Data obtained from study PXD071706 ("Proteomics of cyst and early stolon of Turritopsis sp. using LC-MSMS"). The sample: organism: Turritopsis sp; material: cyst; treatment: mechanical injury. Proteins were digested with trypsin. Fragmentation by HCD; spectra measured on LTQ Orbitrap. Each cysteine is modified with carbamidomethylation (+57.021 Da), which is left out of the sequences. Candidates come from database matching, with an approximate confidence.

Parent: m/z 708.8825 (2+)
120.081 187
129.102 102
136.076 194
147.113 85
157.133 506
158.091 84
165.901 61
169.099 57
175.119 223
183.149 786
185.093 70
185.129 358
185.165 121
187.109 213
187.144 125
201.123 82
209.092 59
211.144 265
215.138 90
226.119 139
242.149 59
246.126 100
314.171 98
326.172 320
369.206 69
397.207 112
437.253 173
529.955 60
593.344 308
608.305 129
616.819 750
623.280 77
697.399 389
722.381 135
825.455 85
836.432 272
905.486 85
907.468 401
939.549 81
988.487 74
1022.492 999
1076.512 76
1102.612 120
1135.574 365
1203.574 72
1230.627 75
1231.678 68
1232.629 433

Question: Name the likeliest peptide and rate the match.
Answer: AIPLDANEGVYVR
Confidence: 99%

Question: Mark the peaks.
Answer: 136.076: imm Y | 157.133: a2+ | 158.091: y1-NH3+ | 175.119: y1+ | 183.149: int IP-CO | 185.129: b2+ | 211.144: int IP | 326.172: int PLD | 397.207: int PLDA | 437.253: y3+ | 593.344: y5+ | 608.305: y11-NH3++ | 616.819: y11++ | 722.381: y6+ | 836.432: y7+ | 907.468: y8+ | 1022.492: y9+ | 1135.574: y10+ | 1232.629: y11+